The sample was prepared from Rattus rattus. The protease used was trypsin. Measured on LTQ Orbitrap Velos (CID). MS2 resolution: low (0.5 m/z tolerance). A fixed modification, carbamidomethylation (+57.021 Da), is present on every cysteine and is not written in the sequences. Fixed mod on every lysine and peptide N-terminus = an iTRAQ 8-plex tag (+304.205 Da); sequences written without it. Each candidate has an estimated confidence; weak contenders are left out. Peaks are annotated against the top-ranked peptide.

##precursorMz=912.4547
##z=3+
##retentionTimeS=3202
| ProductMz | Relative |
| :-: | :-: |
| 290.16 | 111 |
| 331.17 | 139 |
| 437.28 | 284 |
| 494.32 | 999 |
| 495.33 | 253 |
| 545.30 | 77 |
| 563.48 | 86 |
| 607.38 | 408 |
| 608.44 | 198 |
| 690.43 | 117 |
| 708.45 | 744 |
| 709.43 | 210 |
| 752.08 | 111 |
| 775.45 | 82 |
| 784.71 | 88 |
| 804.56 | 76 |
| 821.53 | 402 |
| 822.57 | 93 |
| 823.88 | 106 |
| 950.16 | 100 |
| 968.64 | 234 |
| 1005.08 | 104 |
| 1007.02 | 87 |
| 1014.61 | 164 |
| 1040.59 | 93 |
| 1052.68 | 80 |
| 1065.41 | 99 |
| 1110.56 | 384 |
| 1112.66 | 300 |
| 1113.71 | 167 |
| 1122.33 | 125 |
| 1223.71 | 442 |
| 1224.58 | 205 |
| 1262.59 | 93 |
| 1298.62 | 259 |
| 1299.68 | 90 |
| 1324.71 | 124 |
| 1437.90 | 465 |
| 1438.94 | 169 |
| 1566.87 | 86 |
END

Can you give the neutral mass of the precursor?
2734.342 Da, obtained as 3 × (m/z − 1.00728).

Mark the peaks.
290.16 = y2; 437.28 = y3; 494.32 = y4; 607.38 = y5; 708.45 = y6; 821.53 = y7; 968.64 = y8; 1298.62 = y11; 1110.56 = b8; 1324.71 = b10; 1437.90 = b11; 1566.87 = b12; 1014.61 = b16++; 1065.41 = b17++; 690.43 = y6-H2O; 1112.66 = b18-H2O++; 1223.71 = b9 or b20++; 495.33 = y4 iso1; 608.44 = y5 iso1; 709.43 = y6 iso1; 822.57 = y7 iso1; 1299.68 = y11 iso1; 1438.94 = b11 iso1

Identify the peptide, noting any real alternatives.
NM[Oxidation]VDSGDAITIENSFLTLGFDR 99%

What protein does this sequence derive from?
Alpha-mannosidase 2 (Man2a1, P28494, Rattus norvegicus), residues 751 to 772.